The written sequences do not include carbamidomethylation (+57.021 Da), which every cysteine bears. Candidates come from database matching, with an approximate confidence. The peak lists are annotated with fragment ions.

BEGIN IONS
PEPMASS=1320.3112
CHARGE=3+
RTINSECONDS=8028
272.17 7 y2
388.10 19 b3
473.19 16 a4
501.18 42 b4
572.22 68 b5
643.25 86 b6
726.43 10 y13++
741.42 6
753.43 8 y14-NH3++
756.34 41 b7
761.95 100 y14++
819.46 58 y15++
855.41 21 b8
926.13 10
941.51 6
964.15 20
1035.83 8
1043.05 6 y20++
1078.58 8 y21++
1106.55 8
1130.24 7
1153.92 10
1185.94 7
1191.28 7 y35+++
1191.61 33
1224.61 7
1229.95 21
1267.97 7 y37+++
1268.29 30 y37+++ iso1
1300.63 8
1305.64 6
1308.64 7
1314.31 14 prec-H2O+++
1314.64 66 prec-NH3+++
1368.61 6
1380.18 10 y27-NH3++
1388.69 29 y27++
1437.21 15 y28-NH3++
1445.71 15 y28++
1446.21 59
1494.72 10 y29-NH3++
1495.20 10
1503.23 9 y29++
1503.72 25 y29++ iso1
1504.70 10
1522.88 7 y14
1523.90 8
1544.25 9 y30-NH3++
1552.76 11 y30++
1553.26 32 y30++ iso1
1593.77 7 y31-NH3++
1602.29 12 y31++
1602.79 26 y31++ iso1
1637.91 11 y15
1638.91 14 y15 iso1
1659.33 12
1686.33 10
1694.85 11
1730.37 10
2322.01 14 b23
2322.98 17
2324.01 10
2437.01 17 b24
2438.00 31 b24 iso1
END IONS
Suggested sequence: (ac)-DDDIAALVVDNGSGMCKAGFAGDDAPRAVFPSIVGRPR
Reliability: highly likely
Modifications: acetylation on the N-terminus
Elemental formula: C169H268N50O56S2
Calculated mass: 3957.9102 Da
Share of listed intensity explained: 74%
Bonds covered: 16 of 37
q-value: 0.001
Residues whose order the peaks leave open: G12-K17, G19-D23, P26-R36, P37-R38

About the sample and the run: Organisms in this study: Homo sapiens and Mus musculus. Proteins were digested with trypsin. Acquisition was done on Q Exactive.